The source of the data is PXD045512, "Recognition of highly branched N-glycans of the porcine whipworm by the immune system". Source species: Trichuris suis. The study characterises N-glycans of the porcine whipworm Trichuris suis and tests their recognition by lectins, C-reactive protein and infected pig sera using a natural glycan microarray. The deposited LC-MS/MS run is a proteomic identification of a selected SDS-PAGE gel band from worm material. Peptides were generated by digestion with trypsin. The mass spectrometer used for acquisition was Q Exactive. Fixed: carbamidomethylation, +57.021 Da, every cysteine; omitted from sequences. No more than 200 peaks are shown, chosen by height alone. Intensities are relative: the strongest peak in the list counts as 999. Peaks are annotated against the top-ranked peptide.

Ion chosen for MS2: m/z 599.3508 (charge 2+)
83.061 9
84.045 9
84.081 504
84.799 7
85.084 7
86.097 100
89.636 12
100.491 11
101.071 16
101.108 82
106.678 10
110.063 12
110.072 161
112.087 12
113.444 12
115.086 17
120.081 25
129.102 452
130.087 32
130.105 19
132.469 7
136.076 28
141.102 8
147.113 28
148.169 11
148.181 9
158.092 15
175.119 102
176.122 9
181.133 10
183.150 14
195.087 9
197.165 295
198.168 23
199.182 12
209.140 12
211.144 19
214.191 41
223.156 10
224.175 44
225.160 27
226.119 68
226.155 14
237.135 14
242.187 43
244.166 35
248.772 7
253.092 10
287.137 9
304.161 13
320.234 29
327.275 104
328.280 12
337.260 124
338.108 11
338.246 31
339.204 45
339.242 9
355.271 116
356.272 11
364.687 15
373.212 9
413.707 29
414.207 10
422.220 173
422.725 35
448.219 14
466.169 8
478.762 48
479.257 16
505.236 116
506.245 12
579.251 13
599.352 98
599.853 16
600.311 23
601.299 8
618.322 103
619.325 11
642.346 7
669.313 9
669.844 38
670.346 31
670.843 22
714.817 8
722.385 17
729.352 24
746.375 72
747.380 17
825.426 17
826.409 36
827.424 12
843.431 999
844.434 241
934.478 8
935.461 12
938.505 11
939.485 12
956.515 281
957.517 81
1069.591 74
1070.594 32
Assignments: 175.119 = y1+ | 304.161 = y2+ | 448.219 = y4+ | 505.236 = y5+ | 618.322 = y6+ | 746.375 = y7+ | 843.431 = y8+ | 422.220 = y8++ | 956.515 = y9+ | 478.762 = y9++ | 1069.591 = y10+ | 242.187 = b2+ | 355.271 = b3+ | 158.092 = y1-NH3+ | 287.137 = y2-NH3+ | 601.299 = y6-NH3+ | 729.352 = y7-NH3+ | 364.687 = y7-H2O++ | 825.426 = y8-H2O+ | 826.409 = y8-NH3+ | 413.707 = y8-NH3++ | 938.505 = y9-H2O+ | 939.485 = y9-NH3+ | 224.175 = b2-H2O+ | 225.160 = b2-NH3+ | 337.260 = b3-H2O+ | 338.246 = b3-NH3+ | 101.108 = a1+ | 214.191 = a2+ | 327.275 = a3+ | 599.352 = precursor++ | 183.150 = int(LP-CO) | 211.144 = int(LP) | 226.119 = int(PQ) | 339.204 = int(LPQ) | 84.045 = Imm-E-H2O | 84.081 = Imm-K-NH3 | 86.097 = Imm-L/I | 101.071 = Imm-Q | 112.087 = Imm-R-NH3 | 85.084 = Imm-K-NH3 iso1 | 176.122 = y1+ iso1 | 328.280 = a3+ iso1 | 356.272 = b3+ iso1 | 414.207 = y8-NH3++ iso1 | 422.725 = y8++ iso1 | 506.245 = y5+ iso1 | 599.853 = precursor++ iso1 | 619.325 = y6+ iso1 | 747.380 = y7+ iso1 | 844.434 = y8+ iso1 | 957.517 = y9+ iso1 | 1070.594 = y10+ iso1
Peptide: KILPQLGGSER
Reliability: almost certain, 99%
Mods: none; Formula: C52H92N16O16; Monoisotopic mass: 1196.6877 Da; Backbone bonds with an ion: 9 of 10; Protein: Uncharacterized protein (M513_06715, A0A085NKC8); Species: Trichuris suis